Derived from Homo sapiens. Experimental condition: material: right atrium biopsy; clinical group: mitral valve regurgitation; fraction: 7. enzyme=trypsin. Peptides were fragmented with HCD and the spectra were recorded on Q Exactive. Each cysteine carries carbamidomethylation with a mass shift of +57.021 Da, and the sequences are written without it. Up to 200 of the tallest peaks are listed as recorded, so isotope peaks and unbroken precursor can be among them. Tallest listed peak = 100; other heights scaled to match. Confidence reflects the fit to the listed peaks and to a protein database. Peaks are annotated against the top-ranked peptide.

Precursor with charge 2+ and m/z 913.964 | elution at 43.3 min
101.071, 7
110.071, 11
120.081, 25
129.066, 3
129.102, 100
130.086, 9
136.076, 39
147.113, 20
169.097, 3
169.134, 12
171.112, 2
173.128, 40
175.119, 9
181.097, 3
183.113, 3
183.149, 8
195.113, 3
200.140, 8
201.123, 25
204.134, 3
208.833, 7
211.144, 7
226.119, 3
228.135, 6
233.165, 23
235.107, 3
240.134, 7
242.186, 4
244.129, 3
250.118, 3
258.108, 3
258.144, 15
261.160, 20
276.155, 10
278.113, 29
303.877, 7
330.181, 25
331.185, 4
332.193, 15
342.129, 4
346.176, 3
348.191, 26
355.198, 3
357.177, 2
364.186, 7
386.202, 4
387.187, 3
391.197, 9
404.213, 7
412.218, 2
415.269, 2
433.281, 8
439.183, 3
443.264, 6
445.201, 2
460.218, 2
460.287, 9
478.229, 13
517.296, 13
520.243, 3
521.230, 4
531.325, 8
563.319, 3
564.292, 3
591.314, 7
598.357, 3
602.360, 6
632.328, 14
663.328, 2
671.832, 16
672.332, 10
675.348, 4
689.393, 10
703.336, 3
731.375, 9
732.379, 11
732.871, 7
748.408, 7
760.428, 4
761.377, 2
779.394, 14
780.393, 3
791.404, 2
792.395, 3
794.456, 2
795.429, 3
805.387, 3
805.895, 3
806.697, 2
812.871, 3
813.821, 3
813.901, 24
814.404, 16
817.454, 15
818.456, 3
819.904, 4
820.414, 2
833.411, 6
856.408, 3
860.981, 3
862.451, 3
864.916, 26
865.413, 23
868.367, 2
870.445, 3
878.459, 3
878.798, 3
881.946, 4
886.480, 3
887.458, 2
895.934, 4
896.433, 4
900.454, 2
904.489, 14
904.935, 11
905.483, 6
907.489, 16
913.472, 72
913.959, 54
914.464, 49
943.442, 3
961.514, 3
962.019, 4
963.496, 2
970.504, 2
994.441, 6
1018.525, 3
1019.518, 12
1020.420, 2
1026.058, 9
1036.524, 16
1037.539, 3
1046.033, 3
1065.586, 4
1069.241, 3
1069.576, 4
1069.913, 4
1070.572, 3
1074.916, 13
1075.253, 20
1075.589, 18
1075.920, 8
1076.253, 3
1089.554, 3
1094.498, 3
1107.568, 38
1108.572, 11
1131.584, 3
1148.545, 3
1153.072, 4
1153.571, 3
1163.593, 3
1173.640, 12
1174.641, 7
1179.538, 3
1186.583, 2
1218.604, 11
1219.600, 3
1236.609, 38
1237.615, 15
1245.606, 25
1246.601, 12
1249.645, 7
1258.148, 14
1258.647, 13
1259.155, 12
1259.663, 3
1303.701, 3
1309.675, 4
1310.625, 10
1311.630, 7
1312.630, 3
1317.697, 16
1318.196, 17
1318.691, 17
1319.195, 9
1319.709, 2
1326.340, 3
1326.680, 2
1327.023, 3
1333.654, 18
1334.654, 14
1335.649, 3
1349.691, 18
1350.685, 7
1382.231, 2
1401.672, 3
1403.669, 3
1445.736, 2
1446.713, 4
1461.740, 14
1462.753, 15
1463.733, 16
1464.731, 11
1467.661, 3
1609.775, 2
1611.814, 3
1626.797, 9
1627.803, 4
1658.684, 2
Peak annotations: 147.11 [y(1)+] | 276.16 [y(2)+] | 404.21 [y(3)+] | 517.30 [y(4)+] | 632.33 [y(5)+] | 779.39 [y(6)+] | 907.49 [y(7)+] | 1036.52 [y(8)+] | 1107.57 [y(9)+] | 1236.61 [y(10)+] | 1349.69 [y(11)+] | 675.35 [y(11)++] | 1463.73 [y(12)+] | 732.38 [y(12)++] | 1626.80 [y(13)+] | 813.90 [y(13)++] | 870.45 [y(14)++] | 201.12 [b(2)+] | 364.19 [b(3)+] | 478.23 [b(4)+] | 591.31 [b(5)+] | 1310.63 [b(11)+] | 129.10 [y(1)-H2O+] | 130.09 [y(1)-NH3+] | 258.14 [y(2)-H2O+] | 386.20 [y(3)-H2O+] | 387.19 [y(3)-NH3+] | 761.38 [y(6)-H2O+] | 1018.53 [y(8)-H2O+] | 1089.55 [y(9)-H2O+] | 1218.60 [y(10)-H2O+] | 1445.74 [y(12)-H2O+] | 1446.71 [y(12)-NH3+] | 1609.78 [y(13)-NH3+] | 805.39 [y(13)-NH3++] | 183.11 [b(2)-H2O+] | 346.18 [b(3)-H2O+] | 460.22 [b(4)-H2O+] | 703.34 [b(6)-NH3+] | 173.13 [a(2)+] | 563.32 [a(5)+] | 913.96 [precursor++] | 357.18 [int. NLE] | 391.20 [int. IYN] | 520.24 [int. YNLE] | 101.07 [imm Q] | 120.08 [imm F] | 136.08 [imm Y] | 780.39 [y(6)+ isotope] | 805.90 [y(13)-NH3++ isotope] | 814.40 [y(13)++ isotope] | 914.46 [precursor++ isotope] | 1108.57 [y(9)+ isotope] | 1219.60 [y(10)-H2O+ isotope] | 1237.62 [y(10)+ isotope] | 1311.63 [b(11)+ isotope] | 1312.63 [b(11)+ 2nd isotope] | 1350.69 [y(11)+ isotope] | 1464.73 [y(12)+ isotope] | 1627.80 [y(13)+ isotope]
What it could be:
  SIYNLEAEKFDLQEK (0.99)
Mods: none; Formula: C82H127N19O28; Monoisotopic mass: 1825.9098 Da; Bonds covered: 14 of 14; From protein: Troponin T, cardiac muscle (TNNT2, P45379); Organism: Homo sapiens